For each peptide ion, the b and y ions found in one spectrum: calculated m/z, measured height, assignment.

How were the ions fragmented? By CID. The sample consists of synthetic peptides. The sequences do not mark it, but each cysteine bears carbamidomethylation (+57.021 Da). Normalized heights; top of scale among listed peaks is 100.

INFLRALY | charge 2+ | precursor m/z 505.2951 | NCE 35
(182.081, 80) y1|(228.134, 22) b2|(261.655, 3) y4 2+|(295.165, 64) y2|(318.197, 2) y5 2+
(322.698, 1) b5 2+|(358.216, 10) b6 2+|(366.202, 4) y3|(375.203, 19) b3|(391.732, 29) y6 2+
(414.758, 87) b7 2+|(448.753, 29) y7 2+|(488.287, 36) b4|(522.303, 16) y4|(635.388, 22) y5
(644.388, 9) b5|(715.425, 42) b6|(782.456, 50) y6|(828.509, 100) b7|(896.499, 11) y7

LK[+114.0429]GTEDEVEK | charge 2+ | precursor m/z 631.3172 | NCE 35
(276.155, 3) y2|(356.229, 23) b2|(375.224, 4) y3|(413.251, 5) b3|(504.266, 7) y4
(514.298, 3) b4|(574.775, 26) y9 2+|(619.293, 5) y5|(643.341, 2) b5|(748.336, 7) y6
(758.368, 6) b6|(849.384, 8) y7|(887.411, 4) b7|(906.405, 100) y8|(986.479, 6) b8
(1115.521, 6) b9

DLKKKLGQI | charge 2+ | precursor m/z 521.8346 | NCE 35
(229.118, 2) b2|(243.158, 3) b4 2+|(279.684, 4) y5 2+|(317.182, 2) y3|(357.213, 2) b3
(407.779, 42) y7 2+|(430.266, 3) y4|(456.287, 27) b8 2+|(464.321, 100) y8 2+|(485.308, 3) b4
(558.361, 15) y5|(613.403, 3) b5|(686.456, 35) y6|(726.487, 5) b6|(783.509, 2) b7
(814.551, 8) y7|(911.567, 6) b8

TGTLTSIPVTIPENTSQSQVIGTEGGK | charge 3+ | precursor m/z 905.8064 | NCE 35
(261.156, 1) y3|(390.198, 2) y4|(491.246, 3) y5|(548.267, 27) y6|(561.288, 2) b6
(595.804, 2) y12 2+|(646.328, 3) y13 2+|(661.352, 21) y7|(674.372, 3) b7|(703.350, 3) y14 2+
(760.420, 8) y8|(771.425, 1) b8|(816.397, 100) y16 2+|(870.493, 5) b9|(872.939, 8) y17 2+
(888.479, 29) y9|(971.541, 8) b10|(972.997, 5) y19 2+|(975.511, 11) y10|(1021.524, 22) y20 2+
(1078.066, 3) y21 2+|(1084.625, 32) b11|(1103.569, 7) y11|(1121.582, 1) y22 2+|(1172.106, 2) y23 2+
(1190.601, 5) y12|(1291.649, 2) y13|(1405.692, 1) y14|(1631.787, 2) y16

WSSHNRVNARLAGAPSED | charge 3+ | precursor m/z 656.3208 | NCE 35
(263.087, 1) y2|(350.119, 1) y3|(447.172, 17) y4|(498.210, 1) b4|(518.209, 1) y5
(575.231, 1) y6|(600.304, 10) y12 2+|(604.805, 2) b10 2+|(612.253, 51) b5|(646.268, 1) y7
(696.866, 7) b12 2+|(725.377, 4) b13 2+|(735.376, 3) y14 2+|(760.895, 100) b14 2+|(803.906, 4) y15 2+
(809.422, 3) b15 2+|(847.422, 11) y16 2+|(852.938, 38) b16 2+|(890.938, 7) y17 2+|(915.453, 3) y9
(917.459, 39) b17 2+|(986.490, 2) y10

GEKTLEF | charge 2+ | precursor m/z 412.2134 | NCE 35
(166.086, 64) y1|(187.071, 17) b2|(265.153, 1) b5 2+|(295.129, 9) y2|(315.166, 6) b3
(319.181, 1) y5 2+|(329.674, 7) b6 2+|(383.703, 5) y6 2+|(509.261, 9) y4|(529.298, 17) b5
(637.356, 38) y5|(658.341, 100) b6